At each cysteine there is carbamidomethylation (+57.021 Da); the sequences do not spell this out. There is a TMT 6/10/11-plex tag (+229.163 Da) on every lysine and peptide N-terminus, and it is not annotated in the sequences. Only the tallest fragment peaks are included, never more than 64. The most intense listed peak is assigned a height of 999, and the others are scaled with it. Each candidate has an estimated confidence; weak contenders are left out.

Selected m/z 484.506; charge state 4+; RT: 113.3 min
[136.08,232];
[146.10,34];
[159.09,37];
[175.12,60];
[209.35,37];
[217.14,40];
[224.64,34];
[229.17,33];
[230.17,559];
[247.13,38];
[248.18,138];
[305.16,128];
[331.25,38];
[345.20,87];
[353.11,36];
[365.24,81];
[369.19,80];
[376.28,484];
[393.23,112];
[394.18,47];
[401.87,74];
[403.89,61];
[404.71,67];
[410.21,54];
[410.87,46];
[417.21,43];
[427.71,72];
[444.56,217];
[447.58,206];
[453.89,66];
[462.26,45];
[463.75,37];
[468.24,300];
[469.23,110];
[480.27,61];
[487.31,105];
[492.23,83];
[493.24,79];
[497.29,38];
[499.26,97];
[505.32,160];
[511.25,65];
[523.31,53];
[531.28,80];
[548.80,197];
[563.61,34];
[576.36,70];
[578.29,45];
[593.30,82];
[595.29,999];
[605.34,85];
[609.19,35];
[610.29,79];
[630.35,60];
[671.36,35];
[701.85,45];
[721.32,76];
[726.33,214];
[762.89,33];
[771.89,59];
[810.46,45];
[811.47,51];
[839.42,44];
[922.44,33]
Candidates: no reliable match
Measured neutral mass: 1933.995 Da

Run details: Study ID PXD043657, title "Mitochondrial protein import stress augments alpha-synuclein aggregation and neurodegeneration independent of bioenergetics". This one is from Mus musculus. Recorded for this sample: material: spinal cord, Triton X-100 insoluble fraction; extract: 0.5% Triton X-100 insoluble fraction. The digest was prepared with trypsin. Run on Orbitrap Fusion Lumos.